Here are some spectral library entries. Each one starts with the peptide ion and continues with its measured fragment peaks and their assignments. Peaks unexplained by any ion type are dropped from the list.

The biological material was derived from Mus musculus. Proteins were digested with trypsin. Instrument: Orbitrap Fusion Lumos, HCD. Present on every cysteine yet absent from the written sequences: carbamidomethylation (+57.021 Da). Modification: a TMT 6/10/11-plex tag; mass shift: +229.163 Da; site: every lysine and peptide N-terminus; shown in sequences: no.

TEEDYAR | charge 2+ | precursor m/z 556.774
peak 136.076 / 209 immonium Y
peak 158.092 / 73 y1-NH3
peak 175.119 / 490 y1
peak 229.129 / 133 y2-NH3
peak 230.170 / 402 intact tag
peak 246.155 / 176 y2
peak 409.219 / 559 y3
peak 460.259 / 89 b2
peak 524.245 / 105 y4
peak 589.303 / 89 b3
peak 653.287 / 75 y5
peak 704.329 / 999 b4
peak 839.399 / 86 a5
peak 867.390 / 211 b5
Conf.: 99%

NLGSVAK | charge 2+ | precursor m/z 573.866
peak 230.170 / 999 intact tag
peak 258.145 / 21 int LGS
peak 316.218 / 180 a1
peak 344.213 / 674 b1
peak 376.275 / 361 y1
peak 429.302 / 184 a2
peak 447.312 / 324 y2
peak 457.297 / 319 b2
peak 514.318 / 168 b3
peak 546.380 / 98 y3
peak 564.861 / 61 parent-H2O^2
peak 565.352 / 215 parent-NH3^2
peak 583.340 / 40 b4-H2O
peak 601.351 / 308 b4
peak 633.412 / 124 y4
peak 672.423 / 141 y5-H2O
peak 682.406 / 48 b5-H2O
peak 690.434 / 419 y5
peak 700.418 / 274 b5
peak 771.455 / 179 b6
peak 803.518 / 260 y6
Conf.: 99%

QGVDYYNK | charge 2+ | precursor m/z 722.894
peak 136.076 / 24 immonium Y
peak 230.170 / 999 intact tag
peak 251.102 / 13 int DY-CO
peak 272.124 / 44 int GVD
peak 279.097 / 12 int DY
peak 330.233 / 187 a1
peak 358.229 / 245 b1
peak 376.275 / 195 y1
peak 387.255 / 28 a2
peak 415.250 / 261 b2
peak 435.186 / 12 int GVDY
peak 473.294 / 41 y2-NH3
peak 486.324 / 139 a3
peak 490.318 / 225 y2
peak 514.318 / 133 b3
peak 612.318 / 45 b4-NH3
peak 629.345 / 728 b4
peak 653.382 / 168 y3
peak 713.893 / 13 parent-H2O^2
peak 714.384 / 74 parent-NH3^2
peak 764.414 / 100 a5
peak 792.408 / 211 b5
peak 816.444 / 364 y4
peak 914.445 / 18 y5-NH3
peak 927.477 / 95 a6
peak 931.472 / 160 y5
peak 955.472 / 112 b6
peak 1030.541 / 39 y6
peak 1041.515 / 19 a7
peak 1069.514 / 90 b7
peak 1087.567 / 176 y7
Conf.: 99%

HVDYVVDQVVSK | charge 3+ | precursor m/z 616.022
peak 110.071 / 96 immonium H
peak 136.076 / 100 immonium Y
peak 230.170 / 999 intact tag
peak 291.165 / 154 b3^2
peak 343.161 / 63 int VDQ
peak 367.229 / 109 b1
peak 372.697 / 256 b4^2
peak 376.275 / 506 y1
peak 422.231 / 128 b5^2
peak 463.307 / 556 y2
peak 466.298 / 72 b2
peak 529.281 / 67 b7^2
peak 562.376 / 670 y3
peak 581.324 / 400 b3
peak 661.446 / 149 y4
peak 716.392 / 57 a4
peak 744.386 / 548 b4
peak 843.455 / 470 b5
peak 942.524 / 85 b6
peak 1057.547 / 176 b7
Conf.: 99%